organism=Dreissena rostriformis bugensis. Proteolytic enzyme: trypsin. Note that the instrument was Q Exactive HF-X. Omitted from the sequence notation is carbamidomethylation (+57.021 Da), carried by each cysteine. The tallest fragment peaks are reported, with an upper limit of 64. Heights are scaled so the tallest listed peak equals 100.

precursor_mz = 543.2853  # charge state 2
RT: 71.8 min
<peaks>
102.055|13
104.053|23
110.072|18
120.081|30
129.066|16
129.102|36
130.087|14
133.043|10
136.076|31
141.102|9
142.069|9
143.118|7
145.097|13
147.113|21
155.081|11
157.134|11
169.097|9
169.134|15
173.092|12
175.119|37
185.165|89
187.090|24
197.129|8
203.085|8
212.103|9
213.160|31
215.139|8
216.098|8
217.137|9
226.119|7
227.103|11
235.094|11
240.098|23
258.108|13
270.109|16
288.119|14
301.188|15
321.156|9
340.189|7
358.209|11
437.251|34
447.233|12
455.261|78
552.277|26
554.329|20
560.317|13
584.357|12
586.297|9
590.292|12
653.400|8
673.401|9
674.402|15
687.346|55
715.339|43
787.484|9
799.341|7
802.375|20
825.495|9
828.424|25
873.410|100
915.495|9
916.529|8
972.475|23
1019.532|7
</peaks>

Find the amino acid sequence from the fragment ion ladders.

Since the precursor at m/z 543.2853 has charge 2+, its neutral mass is 1084.556 Da.

The y ions, taken from the C-terminus, build up from water plus a proton (19.018):
y1 175.119: +156.101 = R
y 586.297: +411.178 = a gap (residues unknown)
y 687.346: +101.049 = T
y 802.375: +115.029 = D
y 873.410: +71.035 = A
y 972.475: +99.065 = V
Mass difference, last y ion to MH+: 113.09 = L/I

What the steps support is LVADT{411.178}R; they leave the rest open. Each L may be isoleucine.

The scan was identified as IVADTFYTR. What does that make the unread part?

411.178: FYT, 411.179 by calculation
The peptide's calculated mass is 1084.555 Da.

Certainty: 0.99
Fragment matches:
mz,ion
120.08,F immonium
136.08,Y immonium
175.12,y1
185.17,a2
213.16,b2
270.11,internal-ADT-H2O
288.12,internal-ADT
586.30,y4
687.35,y5
802.38,y6
873.41,y7
972.48,y8